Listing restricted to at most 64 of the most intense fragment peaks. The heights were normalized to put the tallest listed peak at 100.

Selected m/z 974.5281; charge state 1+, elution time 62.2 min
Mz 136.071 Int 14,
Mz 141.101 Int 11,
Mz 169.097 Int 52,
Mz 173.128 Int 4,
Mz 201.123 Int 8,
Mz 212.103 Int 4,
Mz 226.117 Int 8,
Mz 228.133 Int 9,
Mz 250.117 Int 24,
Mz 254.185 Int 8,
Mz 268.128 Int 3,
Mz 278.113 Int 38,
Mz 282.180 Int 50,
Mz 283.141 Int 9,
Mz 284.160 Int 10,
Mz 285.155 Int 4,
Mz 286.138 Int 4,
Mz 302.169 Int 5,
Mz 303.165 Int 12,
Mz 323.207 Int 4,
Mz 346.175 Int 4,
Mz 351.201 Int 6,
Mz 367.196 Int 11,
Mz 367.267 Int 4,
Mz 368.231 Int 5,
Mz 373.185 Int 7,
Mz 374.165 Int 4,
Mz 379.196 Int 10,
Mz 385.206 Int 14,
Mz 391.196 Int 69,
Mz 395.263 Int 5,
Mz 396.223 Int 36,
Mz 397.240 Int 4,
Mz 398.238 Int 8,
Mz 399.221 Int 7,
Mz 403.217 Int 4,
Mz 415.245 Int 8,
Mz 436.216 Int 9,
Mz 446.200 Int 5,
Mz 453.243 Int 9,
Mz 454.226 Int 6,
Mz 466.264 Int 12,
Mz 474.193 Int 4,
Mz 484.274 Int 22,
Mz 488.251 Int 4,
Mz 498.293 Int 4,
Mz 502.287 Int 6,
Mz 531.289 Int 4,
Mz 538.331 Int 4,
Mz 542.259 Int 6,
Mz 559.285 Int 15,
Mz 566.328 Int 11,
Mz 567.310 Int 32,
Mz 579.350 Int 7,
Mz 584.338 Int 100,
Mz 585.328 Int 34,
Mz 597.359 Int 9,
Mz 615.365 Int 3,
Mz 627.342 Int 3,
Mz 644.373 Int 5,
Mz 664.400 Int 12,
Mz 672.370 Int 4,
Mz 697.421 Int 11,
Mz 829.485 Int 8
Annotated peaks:
303.17,y3 +NGI
584.34,y6 +PAI
697.42,y7 +L
278.11,b2 +NY
391.20,b3 +L
488.25,b4 +P
559.29,b5 +A
672.37,b6 +I
285.16,y3-H2O
398.24,y4-H2O
399.22,y4-NH3
567.31,y6-NH3
542.26,b5-NH3
250.12,a2
531.29,a5
644.37,a6
282.18,LPA internal
395.26,LPAI internal
396.22,PAIN internal
453.24,PAING internal
Call: NYLPAINGI
Est. probability: 0.99
PTMs: none | Chemical formula: C45H71N11O13 | Monoisotopic mass: 973.5233 Da | Bonds covered: 5 of 8 | Precursor neutral mass: 973.521 Da | Residues whose order the peaks leave open: N1-Y2, N7-I9

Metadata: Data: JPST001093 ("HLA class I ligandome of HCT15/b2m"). Origin (species): Homo sapiens. HLA class I complexes immunoprecipitated from cells with W6/32 antibody; bound peptides eluted and analysed by LC-MS/MS on a Q Exactive. Protease: none. The experiment used Q Exactive as its mass spectrometer.